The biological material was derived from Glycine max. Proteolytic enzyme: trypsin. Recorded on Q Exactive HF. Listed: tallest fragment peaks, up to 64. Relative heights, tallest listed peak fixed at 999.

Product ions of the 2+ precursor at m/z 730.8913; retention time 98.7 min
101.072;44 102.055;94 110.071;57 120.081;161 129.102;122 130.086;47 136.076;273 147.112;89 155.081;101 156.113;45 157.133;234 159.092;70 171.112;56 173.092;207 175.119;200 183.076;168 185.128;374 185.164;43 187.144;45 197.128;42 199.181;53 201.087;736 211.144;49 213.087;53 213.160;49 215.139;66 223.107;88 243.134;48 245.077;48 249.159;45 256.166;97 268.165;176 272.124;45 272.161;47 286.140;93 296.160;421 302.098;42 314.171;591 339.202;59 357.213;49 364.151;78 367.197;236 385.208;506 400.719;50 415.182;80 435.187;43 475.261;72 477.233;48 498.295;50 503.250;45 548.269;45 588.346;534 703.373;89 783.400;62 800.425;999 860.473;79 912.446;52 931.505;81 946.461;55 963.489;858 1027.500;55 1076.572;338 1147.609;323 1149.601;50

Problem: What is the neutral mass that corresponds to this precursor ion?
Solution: In daltons, 1459.768, from (m/z − 1.00728) × 2.

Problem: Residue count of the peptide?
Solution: A total of 13 residues.

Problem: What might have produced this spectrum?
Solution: EAIAIYPDLSNVR - 0.99

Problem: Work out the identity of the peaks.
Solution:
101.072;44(?) 102.055;94(a1) 110.071;57(?) 120.081;161(?) 129.102;122(?) 130.086;47(?) 136.076;273(Imm-Y) 147.112;89(?) 155.081;101(?) 156.113;45(?) 157.133;234(internal AI-CO) 159.092;70(?) 171.112;56(?) 173.092;207(a2) 175.119;200(y1) 183.076;168(b2-H2O) 185.128;374(internal AI) 185.164;43(?) 187.144;45(?) 197.128;42(?) 199.181;53(?) 201.087;736(b2) 211.144;49(?) 213.087;53(internal PD) 213.160;49(?) 215.139;66(?) 223.107;88(?) 243.134;48(?) 245.077;48(?) 249.159;45(?) 256.166;97(internal AIA) 268.165;176(?) 272.124;45(?) 272.161;47(?) 286.140;93(?) 296.160;421(b3-H2O) 302.098;42(?) 314.171;591(b3) 339.202;59(?) 357.213;49(a4) 364.151;78(?) 367.197;236(b4-H2O) 385.208;506(b4) 400.719;50(y7^2+) 415.182;80(?) 435.187;43(?) 475.261;72(y4) 477.233;48(?) 498.295;50(b5) 503.250;45(?) 548.269;45(?) 588.346;534(y5) 703.373;89(y6) 783.400;62(y7-NH3) 800.425;999(y7) 860.473;79(?) 912.446;52(?) 931.505;81(?) 946.461;55(y8-NH3) 963.489;858(y8) 1027.500;55(?) 1076.572;338(y9) 1147.609;323(y10) 1149.601;50(?)
Another precursor seems to contribute: LGDEIAGLTLEEAK, charge 2, m/z 729.88; its peaks: 147.11 (y1) | 171.11 (b2) | 286.14 (b3) | 415.18 (b4) | 860.47 (y8) | 931.51 (y9)